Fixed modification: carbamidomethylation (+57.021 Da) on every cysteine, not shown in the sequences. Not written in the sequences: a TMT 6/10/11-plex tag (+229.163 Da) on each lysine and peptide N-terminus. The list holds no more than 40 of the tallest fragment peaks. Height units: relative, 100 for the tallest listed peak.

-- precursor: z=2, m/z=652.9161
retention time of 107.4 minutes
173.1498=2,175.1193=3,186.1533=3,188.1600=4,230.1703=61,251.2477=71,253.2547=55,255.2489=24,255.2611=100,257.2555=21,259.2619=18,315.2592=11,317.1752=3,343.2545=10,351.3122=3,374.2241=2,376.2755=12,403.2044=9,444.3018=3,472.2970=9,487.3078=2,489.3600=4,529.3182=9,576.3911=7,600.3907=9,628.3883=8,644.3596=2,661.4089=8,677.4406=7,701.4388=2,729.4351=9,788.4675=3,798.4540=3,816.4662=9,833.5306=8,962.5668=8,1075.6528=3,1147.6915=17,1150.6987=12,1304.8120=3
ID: IEGVTSLK (prob. 0.99)
Modified residues: only the fixed ones | Formula: C53[13C]8H107N11[15N]2O17 | Precursor mass error: +4.6 ppm | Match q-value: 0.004 | Precursor neutral mass: 1303.818 Da
Assigned peaks:
173.1498=2 "n/a",175.1193=3 "n/a",186.1533=3 "n/a",188.1600=4 "n/a",230.1703=61 "whole tag",251.2477=71 "n/a",253.2547=55 "n/a",255.2489=24 "n/a",255.2611=100 "n/a",257.2555=21 "n/a",259.2619=18 "n/a",315.2592=11 "a1",317.1752=3 "n/a",343.2545=10 "b1",351.3122=3 "n/a",374.2241=2 "n/a",376.2755=12 "y1",403.2044=9 "n/a",444.3018=3 "a2",472.2970=9 "b2",487.3078=2 "n/a",489.3600=4 "y2",529.3182=9 "b3",576.3911=7 "y3",600.3907=9 "a4",628.3883=8 "b4",644.3596=2 "n/a",661.4089=8 "n/a",677.4406=7 "y4",701.4388=2 "a5",729.4351=9 "b5",788.4675=3 "a6",798.4540=3 "b6-H2O",816.4662=9 "b6",833.5306=8 "y6",962.5668=8 "y7",1075.6528=3 "n/a",1147.6915=17 "n/a",1150.6987=12 "n/a",1304.8120=3 "p"

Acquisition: This sample is of Mytilus galloprovincialis origin. Sample conditions: run type: fraction series; material: hemocytes; tmt mix: 5 control and 5 Vibrio splendidus infected pools; fraction: high pH fraction 6. Digestion of the proteins employed trypsin. These spectra were measured on LTQ Orbitrap Elite.